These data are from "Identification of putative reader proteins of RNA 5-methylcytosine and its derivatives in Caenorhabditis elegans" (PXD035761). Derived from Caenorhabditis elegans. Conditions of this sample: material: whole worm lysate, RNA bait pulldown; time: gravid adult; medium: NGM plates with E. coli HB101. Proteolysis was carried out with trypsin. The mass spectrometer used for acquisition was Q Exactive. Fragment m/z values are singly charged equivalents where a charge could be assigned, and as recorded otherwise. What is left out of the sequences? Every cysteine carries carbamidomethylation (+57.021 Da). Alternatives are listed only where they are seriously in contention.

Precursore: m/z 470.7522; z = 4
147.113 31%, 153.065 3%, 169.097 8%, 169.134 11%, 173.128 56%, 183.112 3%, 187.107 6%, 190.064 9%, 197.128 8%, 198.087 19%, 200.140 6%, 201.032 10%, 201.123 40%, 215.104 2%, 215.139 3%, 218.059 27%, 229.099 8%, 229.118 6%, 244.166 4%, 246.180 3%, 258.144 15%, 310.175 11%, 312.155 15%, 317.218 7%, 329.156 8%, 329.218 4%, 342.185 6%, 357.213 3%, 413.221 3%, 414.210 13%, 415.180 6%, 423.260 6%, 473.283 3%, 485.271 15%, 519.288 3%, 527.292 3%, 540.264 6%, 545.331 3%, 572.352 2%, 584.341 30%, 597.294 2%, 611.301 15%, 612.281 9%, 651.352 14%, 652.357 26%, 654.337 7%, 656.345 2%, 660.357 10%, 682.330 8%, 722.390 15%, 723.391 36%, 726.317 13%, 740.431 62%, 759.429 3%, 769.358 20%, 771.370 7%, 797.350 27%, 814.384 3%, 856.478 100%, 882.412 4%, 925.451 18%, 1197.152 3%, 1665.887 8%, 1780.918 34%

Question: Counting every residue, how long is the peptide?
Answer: The peptide has 18 residues.

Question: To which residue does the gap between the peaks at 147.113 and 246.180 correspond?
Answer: The interval measures 99.067 and matches valine (V), residue mass 99.068.

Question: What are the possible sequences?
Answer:
#1 VDGRPGENAKPVDLDAVK (0.99)

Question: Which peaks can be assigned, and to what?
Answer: 856.478 y8, 1780.918 y17, 147.113 y1, 312.155 internal-PVD, 611.301 internal-PVDLDA, 660.357 y6, 329.156 internal-DGR, 1665.887 y16, 317.218 y3, 540.264 internal-PVDLD, 415.180 internal-DLDA, 187.107 a2, 759.429 y7, 545.331 y5, 246.180 y2, 215.104 b2

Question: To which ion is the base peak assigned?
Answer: The identity of the m/z 856.478 peak is y8: the last 8 residues (PVDLDAVK), charge 1+.

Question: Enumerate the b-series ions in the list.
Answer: b2.